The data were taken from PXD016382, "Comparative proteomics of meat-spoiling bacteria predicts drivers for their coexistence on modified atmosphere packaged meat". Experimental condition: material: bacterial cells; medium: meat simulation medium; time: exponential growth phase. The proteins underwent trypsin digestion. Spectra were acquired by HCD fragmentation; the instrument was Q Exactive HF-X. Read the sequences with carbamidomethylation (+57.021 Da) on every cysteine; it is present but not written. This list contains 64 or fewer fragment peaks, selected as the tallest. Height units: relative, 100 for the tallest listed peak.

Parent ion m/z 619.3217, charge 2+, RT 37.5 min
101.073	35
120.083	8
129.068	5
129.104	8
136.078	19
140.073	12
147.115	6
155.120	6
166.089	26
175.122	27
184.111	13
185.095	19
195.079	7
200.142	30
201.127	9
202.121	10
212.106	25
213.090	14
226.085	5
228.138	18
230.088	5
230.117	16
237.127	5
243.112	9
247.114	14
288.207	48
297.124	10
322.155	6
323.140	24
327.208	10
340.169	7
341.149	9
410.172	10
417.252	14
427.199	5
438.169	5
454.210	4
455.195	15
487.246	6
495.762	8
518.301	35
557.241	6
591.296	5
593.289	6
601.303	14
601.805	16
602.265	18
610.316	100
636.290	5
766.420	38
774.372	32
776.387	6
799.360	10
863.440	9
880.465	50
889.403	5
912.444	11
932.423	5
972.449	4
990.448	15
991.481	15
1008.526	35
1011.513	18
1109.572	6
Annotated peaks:
a1	101.073
immonium F	120.083
y1	175.122
a2	202.121
b2-H2O	212.106
b2-NH3	213.090
b2	230.117
internal QN	243.112
y2	288.207
b3-H2O	340.169
b3-NH3	341.149
y3	417.252
b4-H2O	454.210
b4-NH3	455.195
y8-H2O²⁺	495.762
y4	518.301
b5-NH3	602.265
precursor-H2O²⁺	610.316
y6	766.420
y7-NH3	863.440
y7	880.465
b8-H2O	932.423
y8	1008.526
y9	1109.572
Assignment: QTQNFTTEIR (very strong, 99%)
Mass error: +15.3 ppm; Matched intensity: 55%; Cleavages seen: 8 of 9; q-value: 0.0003; Observed mass: 1236.629 Da; Order not fixed by the main ion series: F5-T6